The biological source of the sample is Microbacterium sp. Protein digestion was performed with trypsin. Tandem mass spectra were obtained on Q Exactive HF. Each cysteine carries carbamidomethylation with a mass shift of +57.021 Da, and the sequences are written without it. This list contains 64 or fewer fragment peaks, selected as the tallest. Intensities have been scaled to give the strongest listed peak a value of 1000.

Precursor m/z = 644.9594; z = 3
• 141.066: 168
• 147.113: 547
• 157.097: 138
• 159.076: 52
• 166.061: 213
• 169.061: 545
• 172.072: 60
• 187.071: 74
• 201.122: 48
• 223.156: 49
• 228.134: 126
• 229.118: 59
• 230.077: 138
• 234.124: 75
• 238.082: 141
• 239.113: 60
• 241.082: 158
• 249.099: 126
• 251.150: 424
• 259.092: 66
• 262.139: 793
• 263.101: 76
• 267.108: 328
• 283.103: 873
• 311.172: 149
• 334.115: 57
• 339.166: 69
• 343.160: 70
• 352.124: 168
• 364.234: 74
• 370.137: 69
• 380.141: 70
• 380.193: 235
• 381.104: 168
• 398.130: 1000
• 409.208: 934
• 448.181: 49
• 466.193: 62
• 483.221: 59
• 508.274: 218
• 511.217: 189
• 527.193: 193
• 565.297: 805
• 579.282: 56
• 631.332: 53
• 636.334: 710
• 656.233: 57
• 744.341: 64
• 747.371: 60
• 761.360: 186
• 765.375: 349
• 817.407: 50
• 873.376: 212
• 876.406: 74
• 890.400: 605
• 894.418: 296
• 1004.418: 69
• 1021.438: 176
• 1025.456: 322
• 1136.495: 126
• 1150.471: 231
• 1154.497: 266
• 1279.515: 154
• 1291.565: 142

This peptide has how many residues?
Residue count: 17.

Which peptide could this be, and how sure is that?
EGNDLIHEMEEAGVFDK
ID confidence: very strong, 99%

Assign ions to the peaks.
* 147.113 = y(1)
* 157.097 = int GV
* 159.076 = a(2)
* 169.061 = b(2)-H2O
* 172.072 = int GN
* 187.071 = b(2)
* 201.122 = int DL-CO
* 223.156 = int IH-CO
* 228.134 = int AGV
* 229.118 = int DL
* 230.077 = int ND
* 239.113 = int HE-CO
* 241.082 = int EE-H2O
* 249.099 = int HE-H2O
* 251.150 = int IH
* 259.092 = int EE
* 262.139 = y(2)
* 263.101 = int FD
* 267.108 = int HE
* 283.103 = b(3)-H2O
* 343.160 = int NDL
* 364.234 = int LIH
* 380.193 = int IHE
* 398.130 = b(4)-H2O
* 409.208 = y(3)
* 508.274 = y(4)
* 511.217 = b(5)-H2O
* 527.193 = int HEME
* 565.297 = y(5)
* 636.334 = y(6)
* 747.371 = y(7)-H2O
* 761.360 = b(7)-H2O
* 765.375 = y(7)
* 876.406 = y(8)-H2O
* 890.400 = b(8)-H2O
* 894.418 = y(8)
* 1021.438 = b(9)-H2O
* 1025.456 = y(9)
* 1136.495 = y(10)-H2O
* 1150.471 = b(10)-H2O
* 1154.497 = y(10)
* 1279.515 = b(11)-H2O
* 1291.565 = y(11)

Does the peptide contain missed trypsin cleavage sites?
None.